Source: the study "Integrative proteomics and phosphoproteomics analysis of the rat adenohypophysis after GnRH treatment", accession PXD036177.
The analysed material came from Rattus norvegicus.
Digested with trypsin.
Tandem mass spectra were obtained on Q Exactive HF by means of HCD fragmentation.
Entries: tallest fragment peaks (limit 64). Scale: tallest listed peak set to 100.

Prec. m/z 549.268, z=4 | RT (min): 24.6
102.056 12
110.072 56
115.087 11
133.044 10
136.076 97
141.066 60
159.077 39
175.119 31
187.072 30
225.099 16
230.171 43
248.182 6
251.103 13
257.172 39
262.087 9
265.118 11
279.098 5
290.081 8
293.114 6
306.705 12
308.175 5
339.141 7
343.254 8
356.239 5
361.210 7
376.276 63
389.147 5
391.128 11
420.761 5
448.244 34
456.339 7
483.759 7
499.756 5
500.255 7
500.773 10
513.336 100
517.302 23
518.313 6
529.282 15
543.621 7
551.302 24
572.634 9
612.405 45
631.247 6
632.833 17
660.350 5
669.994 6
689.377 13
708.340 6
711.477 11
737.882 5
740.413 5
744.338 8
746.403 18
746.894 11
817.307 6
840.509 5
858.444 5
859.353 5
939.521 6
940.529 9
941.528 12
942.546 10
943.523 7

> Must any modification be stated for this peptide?
Yes. What should be reported: carbamidomethylation on C11 and a TMT 6/10/11-plex tag on K16.

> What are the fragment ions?
376.276 = y1 +K(tmt), 513.336 = y2 +H, 257.172 = y2^2+, 612.405 = y3 +V, 306.705 = y3^2+, 711.477 = y4 +V, 356.239 = y4^2+, 840.509 = y5 +E, 420.761 = y5^2+, 500.773 = y6^2+ +C(cam), 551.302 = y7^2+ +T, 632.833 = y8^2+ +Y, 689.377 = y9^2+ +L, 746.403 = y10^2+ +N, 543.621 = y11^3+ +H, 858.444 = y12^2+ +S, 572.634 = y12^3+, 669.994 = y14^3+ +YE, 708.340 = y15^3+ +D, 187.072 = b2 +AD, 817.307 = b7, 737.882 = y10-NH3^2+, 159.077 = a2, 225.099 = int(SH), 251.103 = int(DY-CO), 262.087 = int(TC(cam)), 265.118 = int(YT), 279.098 = int(DY), 290.081 = int(C(cam)E), 293.114 = int(YE), 339.141 = int(SHN), 389.147 = int(C(cam)EV), 391.128 = int(TC(cam)E), 102.056 = imm E, 110.072 = imm H, 133.044 = imm C(cam), 136.076 = imm Y, 230.171 = tag ion

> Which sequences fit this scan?
ADYESHNLYTC(cam)EVVHK(tmt) (confidence 0.99)